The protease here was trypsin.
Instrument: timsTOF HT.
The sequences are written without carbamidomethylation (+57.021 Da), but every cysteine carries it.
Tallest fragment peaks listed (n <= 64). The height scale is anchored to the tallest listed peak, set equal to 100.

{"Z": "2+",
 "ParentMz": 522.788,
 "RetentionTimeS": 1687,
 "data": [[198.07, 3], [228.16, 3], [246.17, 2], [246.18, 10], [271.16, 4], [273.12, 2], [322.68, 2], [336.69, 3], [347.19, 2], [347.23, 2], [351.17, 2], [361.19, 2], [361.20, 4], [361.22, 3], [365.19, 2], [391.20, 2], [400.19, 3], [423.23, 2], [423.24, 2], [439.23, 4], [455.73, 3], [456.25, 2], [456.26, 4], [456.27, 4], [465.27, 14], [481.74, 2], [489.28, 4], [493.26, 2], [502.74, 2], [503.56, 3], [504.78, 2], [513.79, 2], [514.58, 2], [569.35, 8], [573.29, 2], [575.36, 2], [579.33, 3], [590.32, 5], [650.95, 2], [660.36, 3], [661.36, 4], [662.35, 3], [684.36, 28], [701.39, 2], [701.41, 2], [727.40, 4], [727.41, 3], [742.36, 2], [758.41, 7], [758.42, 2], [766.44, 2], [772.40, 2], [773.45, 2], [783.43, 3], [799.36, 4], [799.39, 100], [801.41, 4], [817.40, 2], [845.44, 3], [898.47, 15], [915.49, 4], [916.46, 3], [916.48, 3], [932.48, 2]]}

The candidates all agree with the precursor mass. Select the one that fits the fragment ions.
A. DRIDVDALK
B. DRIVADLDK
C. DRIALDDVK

C

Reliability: 99%
Assigned peaks:
246.18 → y2
361.20 → y3
660.36 → y6
773.45 → y7
465.27 → y8^2+
456.26 → b4
569.35 → b5
684.36 → b6
799.39 → b7
898.47 → b8
456.27 → y8-H2O^2+
439.23 → b4-NH3
391.20 → b7-H2O^2+
513.79 → p-H2O^2+
Another precursor seems to contribute: LSSPATLNSR [z=2] - y4 489.28, y5 590.32, y6 661.36, y8 845.44, y9 932.48